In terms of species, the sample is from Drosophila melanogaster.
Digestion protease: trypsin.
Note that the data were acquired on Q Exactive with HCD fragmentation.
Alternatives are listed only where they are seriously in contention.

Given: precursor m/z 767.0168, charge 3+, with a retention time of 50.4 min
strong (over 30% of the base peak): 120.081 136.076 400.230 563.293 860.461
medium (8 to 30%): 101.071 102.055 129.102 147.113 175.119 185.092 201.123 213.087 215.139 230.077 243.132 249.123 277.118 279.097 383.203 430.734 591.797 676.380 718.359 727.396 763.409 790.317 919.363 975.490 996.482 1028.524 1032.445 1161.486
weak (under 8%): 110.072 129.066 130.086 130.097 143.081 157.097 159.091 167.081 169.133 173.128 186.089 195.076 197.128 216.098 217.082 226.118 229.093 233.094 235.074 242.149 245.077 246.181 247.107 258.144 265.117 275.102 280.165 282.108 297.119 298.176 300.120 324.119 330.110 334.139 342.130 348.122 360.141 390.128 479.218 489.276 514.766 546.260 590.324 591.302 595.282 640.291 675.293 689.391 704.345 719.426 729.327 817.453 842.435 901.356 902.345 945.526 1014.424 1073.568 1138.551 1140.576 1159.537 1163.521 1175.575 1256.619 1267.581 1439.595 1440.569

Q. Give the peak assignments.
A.
101.071  imm Q
102.055  imm E
136.076  imm Y
157.097  PS-CO internal
167.081  PS-H2O internal
173.128  SL-CO internal
175.119  y1+
185.092  PS internal
201.123  SL internal
213.087  DP internal
215.139  EL-CO internal
217.082  ES internal
226.118  PQ internal
243.132  EL internal
245.077  ED internal
258.144  b2+
265.117  b5-NH3++
279.097  YD internal
280.165  PSL-H2O internal
282.108  DPS-H2O internal
298.176  PSL internal
300.120  DPS internal
383.203  y3-NH3+
400.230  y3+
430.734  y7++
563.293  y4+
675.293  b6+
676.380  y5+
763.409  y6+
790.317  b7+
860.461  y7+
901.356  b8-H2O+
902.345  b8-NH3+
919.363  b8+
975.490  y8+
1032.445  b9+
1138.551  y9+
1161.486  b10+

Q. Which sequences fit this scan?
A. KESNSEDELEYDPSLYPQR
Chance of being right: 0.99